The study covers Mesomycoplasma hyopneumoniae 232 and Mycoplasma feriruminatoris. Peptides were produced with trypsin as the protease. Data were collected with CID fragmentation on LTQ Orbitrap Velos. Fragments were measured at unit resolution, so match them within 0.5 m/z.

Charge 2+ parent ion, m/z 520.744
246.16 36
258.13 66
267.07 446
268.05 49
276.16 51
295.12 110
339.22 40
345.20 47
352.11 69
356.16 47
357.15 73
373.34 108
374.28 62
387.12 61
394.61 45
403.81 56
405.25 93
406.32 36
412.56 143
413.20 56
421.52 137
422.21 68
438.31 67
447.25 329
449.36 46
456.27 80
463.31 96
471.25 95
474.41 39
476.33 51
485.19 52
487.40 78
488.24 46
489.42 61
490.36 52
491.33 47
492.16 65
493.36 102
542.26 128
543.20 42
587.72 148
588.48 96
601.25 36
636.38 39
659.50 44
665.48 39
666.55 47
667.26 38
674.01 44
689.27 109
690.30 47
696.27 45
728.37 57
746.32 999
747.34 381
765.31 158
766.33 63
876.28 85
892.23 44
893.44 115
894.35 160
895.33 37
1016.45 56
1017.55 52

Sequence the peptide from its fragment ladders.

Given a precursor m/z of 520.744 and a charge of 2+, the neutral mass equals 1039.473 Da.

y series from the C-terminal end, starting value H2O + H+ (19.018):
y2 276.16: +257.14 = possibly A + W, or C(+57.02) + P, or E + K/Q, or R + T (order not shown)
y3 405.25: +129.09 = E
y4 542.26: +137.01 = H
y5 689.27: +147.01 = F
y6 746.32: +57.05 = G
y7 893.44: +147.12 = F
The whole peptide (MH+) lies 147.04 above the last y ion, matching F

b series, N-terminal residue first, counted from a proton (1.007):
b2 295.12: +294.11 = possibly F + F, or F + M(+15.99), or M + Y, or M(+15.99) + M(+15.99) (order not shown)
b3 352.11: +56.99 = G
b5 636.38: +284.27 = possibly F + H, or H + M(+15.99), or K/Q + R (order not shown)
b6 765.31: +128.93 = E
b7 894.35: +129.04 = E
Last b ion to MH+ minus water: 128.12 = K/Q

The matching sequence is FFGFHEEK, which has a calculated mass of 1039.476 Da. The steps do not tell K from Q, so the letters chosen there are not shown by the ladders.

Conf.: 99%
Peak labels: [(258.13, "y_2-H2O"), (267.07, "a_2"), (276.16, "y_2"), (295.12, "b_2"), (345.20, "y_5^2+"), (352.11, "b_3"), (387.12, "y_3-H2O"), (405.25, "y_3"), (406.32, "y_3 iso1"), (447.25, "y_7^2+"), (471.25, "a_4"), (542.26, "y_4"), (543.20, "y_4 iso1"), (636.38, "b_5"), (689.27, "y_5"), (690.30, "y_5 iso1"), (728.37, "y_6-H2O"), (746.32, "y_6"), (747.34, "y_6 iso1"), (765.31, "b_6"), (766.33, "b_6 iso1"), (876.28, "b_7-H2O or y_7-NH3"), (893.44, "y_7"), (894.35, "b_7"), (895.33, "b_7 iso1")]